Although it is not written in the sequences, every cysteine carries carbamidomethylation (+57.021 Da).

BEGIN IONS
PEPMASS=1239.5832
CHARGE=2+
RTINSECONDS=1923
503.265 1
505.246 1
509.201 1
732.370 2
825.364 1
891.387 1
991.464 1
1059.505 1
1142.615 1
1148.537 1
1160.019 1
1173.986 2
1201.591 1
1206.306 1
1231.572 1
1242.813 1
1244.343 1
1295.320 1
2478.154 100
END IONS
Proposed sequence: KDFGGEDAAVSAAEAAPQPYNDVR
Confidence in the match: 0.60
Lower-ranked matches: none
Measured neutral mass: 2477.152 Da
Fragment assignments:
503.265,y4
1059.505,y9
505.246,b5
891.387,b9
1148.537,b12

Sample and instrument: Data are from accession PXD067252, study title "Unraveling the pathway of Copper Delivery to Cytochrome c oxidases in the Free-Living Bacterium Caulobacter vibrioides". In terms of species, the sample is from Caulobacter vibrioides NA1000. Sample conditions: strain: NA1000; material: whole cells. The enzyme used for digestion was trypsin. Which instrument? timsTOF Pro.